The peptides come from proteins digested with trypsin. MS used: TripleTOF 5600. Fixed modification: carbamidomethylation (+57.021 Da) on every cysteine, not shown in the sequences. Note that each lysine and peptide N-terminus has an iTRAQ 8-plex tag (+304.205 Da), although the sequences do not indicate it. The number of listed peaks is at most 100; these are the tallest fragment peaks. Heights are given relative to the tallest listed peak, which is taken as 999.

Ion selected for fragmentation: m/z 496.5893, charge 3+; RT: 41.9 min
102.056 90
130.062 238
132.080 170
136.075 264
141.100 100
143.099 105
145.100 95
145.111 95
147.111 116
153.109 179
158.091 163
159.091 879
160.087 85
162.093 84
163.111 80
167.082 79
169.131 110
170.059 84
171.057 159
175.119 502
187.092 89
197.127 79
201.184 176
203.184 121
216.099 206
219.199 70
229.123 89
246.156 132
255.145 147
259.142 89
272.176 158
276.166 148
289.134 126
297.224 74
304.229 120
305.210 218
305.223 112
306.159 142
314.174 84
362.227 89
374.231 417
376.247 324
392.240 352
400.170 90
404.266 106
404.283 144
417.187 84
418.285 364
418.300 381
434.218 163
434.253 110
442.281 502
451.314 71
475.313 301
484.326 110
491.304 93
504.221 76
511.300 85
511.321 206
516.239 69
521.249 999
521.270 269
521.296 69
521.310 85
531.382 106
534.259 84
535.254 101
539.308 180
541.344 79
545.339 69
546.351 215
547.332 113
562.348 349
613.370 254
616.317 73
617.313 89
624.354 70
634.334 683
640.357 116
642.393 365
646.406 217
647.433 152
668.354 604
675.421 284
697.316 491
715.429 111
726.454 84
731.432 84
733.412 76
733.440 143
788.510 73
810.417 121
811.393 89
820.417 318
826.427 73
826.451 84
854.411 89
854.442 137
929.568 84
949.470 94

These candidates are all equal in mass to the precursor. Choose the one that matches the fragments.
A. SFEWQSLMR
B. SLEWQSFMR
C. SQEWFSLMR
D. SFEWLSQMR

(D)

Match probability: 0.99
Peak labels:
mz,ion
175.119,y1
306.159,y2
434.218,y3
521.249,y4
634.334,y5
820.417,y6
949.470,y7
392.240,b1
539.308,b2
668.354,b3
854.442,b4
158.091,y1-NH3
289.134,y2-NH3
417.187,y3-NH3
504.221,y4-NH3
616.317,y5-H2O
617.313,y5-NH3
521.296,b2-H2O
511.321,a2
640.357,a3
102.056,imm E
159.091,imm W
305.210,tag ion